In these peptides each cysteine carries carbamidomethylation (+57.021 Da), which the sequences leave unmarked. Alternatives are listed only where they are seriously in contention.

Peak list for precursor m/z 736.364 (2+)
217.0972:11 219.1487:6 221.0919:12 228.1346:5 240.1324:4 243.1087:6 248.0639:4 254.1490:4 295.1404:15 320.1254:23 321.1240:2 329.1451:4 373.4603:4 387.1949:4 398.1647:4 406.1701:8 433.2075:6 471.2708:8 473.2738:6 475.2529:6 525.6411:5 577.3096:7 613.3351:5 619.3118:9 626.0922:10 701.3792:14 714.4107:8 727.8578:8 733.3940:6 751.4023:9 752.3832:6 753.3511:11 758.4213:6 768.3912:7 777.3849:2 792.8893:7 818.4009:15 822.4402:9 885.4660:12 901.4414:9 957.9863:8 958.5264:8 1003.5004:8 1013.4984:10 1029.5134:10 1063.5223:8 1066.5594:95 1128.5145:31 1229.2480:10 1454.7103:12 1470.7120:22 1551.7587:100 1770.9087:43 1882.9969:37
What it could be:
* YGGQPFANEFLTK: 0.90
Formula: C69H98N16O20; Calculated monoisotopic mass: 1470.7143 Da; Bonds covered: 4 of 12; Protein's organism: Candida albicans; Measured neutral mass: 1470.713 Da; Stretches of unproven order: Y1-G2, G3-Q4, P5-F6, N8-K13
Fragment ions: 221.0919 -> b2, 243.1087 -> internal GGQ, 406.1701 -> b4, 727.8578 -> parent-NH3++, 733.3940 -> y6-H2O, 751.4023 -> y6, 822.4402 -> y7, 1066.5594 -> y9

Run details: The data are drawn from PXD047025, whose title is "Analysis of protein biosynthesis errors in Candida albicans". Taxonomy: Candida albicans. Sample conditions: strain: T0; genotype: wild type; material: cells; medium: YPD; time: exponential phase (OD 1.0-1.5). Proteins were cut into peptides with trypsin. Recorded on Q Exactive.